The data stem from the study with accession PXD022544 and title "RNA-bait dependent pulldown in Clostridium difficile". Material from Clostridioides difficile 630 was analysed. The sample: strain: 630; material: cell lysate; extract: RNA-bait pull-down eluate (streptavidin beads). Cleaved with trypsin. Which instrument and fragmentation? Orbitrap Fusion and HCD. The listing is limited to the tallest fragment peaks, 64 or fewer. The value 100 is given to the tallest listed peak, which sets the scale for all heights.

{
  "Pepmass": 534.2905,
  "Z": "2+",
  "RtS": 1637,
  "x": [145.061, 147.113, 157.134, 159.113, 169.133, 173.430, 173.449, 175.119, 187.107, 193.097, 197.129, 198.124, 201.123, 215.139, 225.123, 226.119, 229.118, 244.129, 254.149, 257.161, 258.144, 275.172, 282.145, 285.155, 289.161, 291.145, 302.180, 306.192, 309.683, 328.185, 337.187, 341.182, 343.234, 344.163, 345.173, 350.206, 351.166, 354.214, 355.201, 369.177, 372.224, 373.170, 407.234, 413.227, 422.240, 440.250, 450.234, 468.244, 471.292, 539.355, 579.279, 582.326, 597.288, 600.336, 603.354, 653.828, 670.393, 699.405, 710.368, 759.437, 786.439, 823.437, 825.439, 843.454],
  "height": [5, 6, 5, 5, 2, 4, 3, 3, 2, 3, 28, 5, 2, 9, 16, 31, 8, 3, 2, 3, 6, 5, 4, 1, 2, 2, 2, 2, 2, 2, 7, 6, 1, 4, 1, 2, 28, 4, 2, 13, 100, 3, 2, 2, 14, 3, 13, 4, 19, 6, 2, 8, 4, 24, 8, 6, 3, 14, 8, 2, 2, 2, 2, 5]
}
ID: (pyro)-QIGSVEVPQK
Probability: 0.99
PTMs: cyclisation to pyroglutamate on the N-terminus
Theoretical neutral mass: 1066.5659 Da
Precursor mass error: +0.5 ppm
Intensity explained: 79%
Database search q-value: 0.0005
Species: Clostridioides difficile
Measured neutral mass: 1066.566 Da
Residues whose order the peaks leave open: Q1-I2
Fragment ions: 147.113 = y1, 275.172 = y2, 372.224 = y3, 471.292 = y4, 600.336 = y5, 699.405 = y6, 350.206 = y6++, 786.439 = y7, 843.454 = y8, 225.123 = b2, 282.145 = b3, 369.177 = b4, 468.244 = b5, 597.288 = b6, 257.161 = y2-H2O, 258.144 = y2-NH3, 354.214 = y3-H2O, 355.201 = y3-NH3, 582.326 = y5-H2O, 825.439 = y8-H2O, 413.227 = y8-H2O++, 351.166 = b4-H2O, 450.234 = b5-H2O, 579.279 = b6-H2O, 197.129 = a2, 254.149 = a3, 341.182 = a4, 440.250 = a5, 145.061 = internal-GS, 159.113 = internal-SV-CO, 187.107 = internal-SV, 198.124 = internal-PQ-CO, 201.123 = internal-VE-CO, 226.119 = internal-PQ, 229.118 = internal-VE, 244.129 = internal-GSV, 328.185 = internal-VEV, 373.170 = internal-GSVE